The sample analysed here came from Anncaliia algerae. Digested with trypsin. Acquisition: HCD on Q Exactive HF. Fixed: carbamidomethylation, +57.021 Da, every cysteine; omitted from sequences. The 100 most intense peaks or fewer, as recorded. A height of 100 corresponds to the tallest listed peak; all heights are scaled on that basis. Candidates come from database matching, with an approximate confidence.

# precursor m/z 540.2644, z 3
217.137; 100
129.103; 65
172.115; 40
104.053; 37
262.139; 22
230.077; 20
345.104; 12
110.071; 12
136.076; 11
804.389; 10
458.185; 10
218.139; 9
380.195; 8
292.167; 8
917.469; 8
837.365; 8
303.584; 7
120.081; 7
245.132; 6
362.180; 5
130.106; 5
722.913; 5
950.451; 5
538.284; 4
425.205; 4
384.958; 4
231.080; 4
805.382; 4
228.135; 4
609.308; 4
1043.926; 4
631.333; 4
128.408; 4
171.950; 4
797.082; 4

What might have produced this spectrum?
{"MINDDIIHELYKD": 0.99}

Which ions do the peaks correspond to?
217.137 [a2] | 104.053 [imm(M)] | 262.139 [y2] | 230.077 [int ND] | 345.104 [int NDD] | 110.071 [imm(H)] | 136.076 [imm(Y)] | 804.389 [y6] | 458.185 [int INDD] | 218.139 [a2 isotope] | 380.195 [int IHE] | 292.167 [int YK] | 917.469 [y7] | 245.132 [b2] | 362.180 [int IHE-H2O] | 538.284 [y4] | 425.205 [y3] | 231.080 [int ND isotope] | 228.135 [int IN]